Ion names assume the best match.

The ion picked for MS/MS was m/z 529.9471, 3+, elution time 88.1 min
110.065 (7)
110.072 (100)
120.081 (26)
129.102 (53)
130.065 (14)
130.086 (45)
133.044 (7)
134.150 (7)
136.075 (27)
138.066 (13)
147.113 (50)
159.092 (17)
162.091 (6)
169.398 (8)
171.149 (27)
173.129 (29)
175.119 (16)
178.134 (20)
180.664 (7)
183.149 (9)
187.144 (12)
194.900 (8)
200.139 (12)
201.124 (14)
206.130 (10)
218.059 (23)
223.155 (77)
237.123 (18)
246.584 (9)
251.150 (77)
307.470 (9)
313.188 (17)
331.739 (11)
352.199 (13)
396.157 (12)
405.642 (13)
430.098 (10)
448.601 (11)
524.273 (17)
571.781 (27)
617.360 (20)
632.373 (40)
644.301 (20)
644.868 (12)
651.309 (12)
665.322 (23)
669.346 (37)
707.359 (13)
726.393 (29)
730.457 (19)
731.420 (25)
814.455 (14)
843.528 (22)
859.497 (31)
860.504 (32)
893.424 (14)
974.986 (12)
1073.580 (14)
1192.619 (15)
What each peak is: y1 at 147.113; y5 at 731.420; y8 at 1073.580; y10 2+ at 669.346; b2 at 251.150; b3 at 352.199; b5 at 644.301; b9 2+ at 571.781; y1-H2O at 129.102; y1-NH3 at 130.086; a2 at 223.155; precursor-NH3 3+ at 524.273; imm H at 110.072; imm Y at 136.075; imm W at 159.092
Peptide call: HLTYENVERWLK (99%)
Chemical formula: C73H110N20O20 | Calculated monoisotopic mass: 1586.8205 Da | Mass error: -0.7 ppm | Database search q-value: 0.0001 | Residues whose order the peaks leave open: H1-L2, N6-V7, E8-R9, W10-L11

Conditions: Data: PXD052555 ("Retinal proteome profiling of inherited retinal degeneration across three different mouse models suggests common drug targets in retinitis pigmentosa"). The sample under study is from Mus musculus. Sample conditions: material: retina; genotype: Pde6b rd10 homozygous; health: retinitis pigmentosa model; time: postnatal day 38; setting: dark rearing to postnatal day 28, then cyclic light rearing for 9 days; sex: female. The proteins had been digested by trypsin. The measurements used Q Exactive as the mass spectrometer and HCD for fragmentation.